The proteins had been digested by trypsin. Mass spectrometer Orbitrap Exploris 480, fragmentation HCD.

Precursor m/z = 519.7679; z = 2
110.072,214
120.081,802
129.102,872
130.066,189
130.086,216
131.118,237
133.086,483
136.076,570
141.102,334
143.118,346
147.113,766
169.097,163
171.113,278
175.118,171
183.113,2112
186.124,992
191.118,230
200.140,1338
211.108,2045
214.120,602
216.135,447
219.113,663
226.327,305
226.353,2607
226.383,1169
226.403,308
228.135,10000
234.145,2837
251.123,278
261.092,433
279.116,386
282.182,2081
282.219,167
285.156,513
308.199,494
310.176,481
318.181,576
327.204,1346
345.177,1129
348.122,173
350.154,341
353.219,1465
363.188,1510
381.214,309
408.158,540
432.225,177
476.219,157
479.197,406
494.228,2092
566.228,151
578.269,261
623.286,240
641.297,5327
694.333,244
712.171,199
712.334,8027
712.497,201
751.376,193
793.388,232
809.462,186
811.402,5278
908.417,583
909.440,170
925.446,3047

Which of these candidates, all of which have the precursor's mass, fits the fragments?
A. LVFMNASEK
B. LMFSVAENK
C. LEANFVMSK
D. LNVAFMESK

D

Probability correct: 99%
What each peak is:
m/z 120.081: Imm-F
m/z 129.102: y(1)-H2O+
m/z 130.086: y(1)-NH3+
m/z 143.118: VA-CO internal
m/z 147.113: y(1)+
m/z 171.113: VA internal
m/z 186.124: NV-CO internal
m/z 191.118: AF-CO internal
m/z 200.140: a(2)+
m/z 211.108: b(2)-NH3+
m/z 214.120: NV internal
m/z 216.135: y(2)-H2O+
m/z 219.113: AF internal
m/z 228.135: b(2)+
m/z 234.145: y(2)+
m/z 251.123: FM-CO internal
m/z 261.092: ME internal
m/z 279.116: FM internal
m/z 285.156: NVA internal
m/z 310.176: b(3)-NH3+
m/z 318.181: VAF internal
m/z 327.204: b(3)+
m/z 345.177: y(3)-H2O+
m/z 348.122: MES internal
m/z 350.154: AFM internal
m/z 363.188: y(3)+
m/z 381.214: b(4)-NH3+
m/z 408.158: FME internal
m/z 432.225: NVAF internal
m/z 476.219: y(4)-H2O+
m/z 479.197: AFME internal
m/z 494.228: y(4)+
m/z 623.286: y(5)-H2O+
m/z 641.297: y(5)+
m/z 712.334: y(6)+
m/z 793.388: y(7)-H2O+
m/z 811.402: y(7)+
m/z 908.417: y(8)-NH3+
m/z 925.446: y(8)+